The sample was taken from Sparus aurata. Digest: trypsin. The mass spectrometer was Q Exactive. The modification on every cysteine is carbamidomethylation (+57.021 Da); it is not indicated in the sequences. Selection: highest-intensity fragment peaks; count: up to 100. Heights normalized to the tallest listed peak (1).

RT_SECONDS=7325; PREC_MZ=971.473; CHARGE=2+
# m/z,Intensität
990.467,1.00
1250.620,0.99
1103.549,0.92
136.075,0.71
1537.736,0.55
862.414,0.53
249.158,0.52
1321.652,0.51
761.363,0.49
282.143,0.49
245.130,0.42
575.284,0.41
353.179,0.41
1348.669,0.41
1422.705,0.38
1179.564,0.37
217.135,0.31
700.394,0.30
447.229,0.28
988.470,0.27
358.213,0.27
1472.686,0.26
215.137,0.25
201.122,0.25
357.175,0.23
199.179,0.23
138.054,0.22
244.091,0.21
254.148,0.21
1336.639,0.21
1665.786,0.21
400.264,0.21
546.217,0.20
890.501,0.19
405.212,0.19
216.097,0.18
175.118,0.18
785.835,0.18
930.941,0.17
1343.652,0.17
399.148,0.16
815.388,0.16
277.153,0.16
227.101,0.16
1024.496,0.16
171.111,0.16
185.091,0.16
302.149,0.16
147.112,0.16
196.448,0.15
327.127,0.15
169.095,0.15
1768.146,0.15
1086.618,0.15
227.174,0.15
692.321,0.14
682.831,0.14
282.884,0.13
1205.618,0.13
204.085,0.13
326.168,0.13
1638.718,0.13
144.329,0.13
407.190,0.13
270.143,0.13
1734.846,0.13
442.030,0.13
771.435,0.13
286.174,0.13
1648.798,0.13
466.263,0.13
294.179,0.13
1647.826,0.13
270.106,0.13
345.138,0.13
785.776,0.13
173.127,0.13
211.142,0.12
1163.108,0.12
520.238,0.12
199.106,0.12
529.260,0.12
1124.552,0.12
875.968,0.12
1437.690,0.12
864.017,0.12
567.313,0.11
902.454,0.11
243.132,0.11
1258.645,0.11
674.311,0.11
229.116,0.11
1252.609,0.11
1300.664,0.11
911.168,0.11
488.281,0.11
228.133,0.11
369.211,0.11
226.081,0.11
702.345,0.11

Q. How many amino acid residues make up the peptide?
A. The peptide has 16 residues.

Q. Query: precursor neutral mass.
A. That works out to 1940.931 Da: (m/z − 1.00728) × 2.

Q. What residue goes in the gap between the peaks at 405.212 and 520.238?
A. That is a gap of 115.026, so it matches aspartate (D) (residue mass 115.027).

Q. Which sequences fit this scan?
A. YLQDTAFLQTWQTNGR (confidence 0.99)

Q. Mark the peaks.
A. 136.08 [Y immonium] | 175.12 [y1] | 249.16 [a2] | 277.15 [b2] | 327.13 [int QDT-H2O] | 345.14 [int QDT] | 357.18 [int LQD] | 405.21 [b3] | 447.23 [y4] | 520.24 [b4] | 575.28 [y5] | 674.31 [b6-H2O] | 692.32 [b6] | 761.36 [y6] | 862.41 [y7] | 990.47 [y8] | 1103.55 [y9] | 1250.62 [y10] | 1321.65 [y11] | 1422.71 [y12] | 1537.74 [y13] | 1665.79 [y14]

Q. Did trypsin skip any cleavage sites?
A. No.